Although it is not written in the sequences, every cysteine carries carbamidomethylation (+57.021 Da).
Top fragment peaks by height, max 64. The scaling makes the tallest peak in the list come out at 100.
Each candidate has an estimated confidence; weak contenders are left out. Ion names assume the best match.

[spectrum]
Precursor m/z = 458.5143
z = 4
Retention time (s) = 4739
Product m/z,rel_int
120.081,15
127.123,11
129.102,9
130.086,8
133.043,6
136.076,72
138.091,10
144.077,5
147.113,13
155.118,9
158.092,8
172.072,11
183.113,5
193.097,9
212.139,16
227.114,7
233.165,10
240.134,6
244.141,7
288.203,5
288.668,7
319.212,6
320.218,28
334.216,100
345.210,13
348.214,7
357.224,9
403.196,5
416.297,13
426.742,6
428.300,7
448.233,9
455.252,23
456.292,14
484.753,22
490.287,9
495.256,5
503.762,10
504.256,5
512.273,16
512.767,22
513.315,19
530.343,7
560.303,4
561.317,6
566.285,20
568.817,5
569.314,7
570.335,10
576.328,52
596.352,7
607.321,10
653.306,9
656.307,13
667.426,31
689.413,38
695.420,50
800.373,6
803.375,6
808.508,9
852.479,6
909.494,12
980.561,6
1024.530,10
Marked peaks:
y1	147.113
y3	416.297
y4	576.328
y4++	288.668
y5	689.413
y5++	345.210
y6	852.479
y6++	426.742
y7	909.494
y7++	455.252
y8++	512.273
y9++	568.817
b2	244.141
b3	357.224
b4	456.292
b5	513.315
b6	596.352
b7	695.420
b7++	348.214
b8	808.508
b10++	490.287
y1-H2O	129.102
y1-NH3	130.086
y8-NH3++	503.762
y9-NH3++	560.303
b2-NH3	227.114
a4	428.300
a7	667.426
internal NG-CO	144.077
internal T(-18.01)V-CO	155.118
internal NG	172.072
internal T(-18.01)V	183.113
internal VGT(-18.01)	240.134
Imm-C(cam)	133.043
Imm-Y	136.076
Top hit: SRLVGT(-18.01)VLNGYLCLRK
Certainty: probable, 90%
Other possibilities: none
Chemical formula: C81H139N25O21S; Mass error: -0.9 ppm; Share of listed intensity explained: 57%; Bond coverage: 13 of 15

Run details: The peptides come from proteins digested with trypsin. Instrument = Orbitrap Exploris 480; fragmentation = HCD.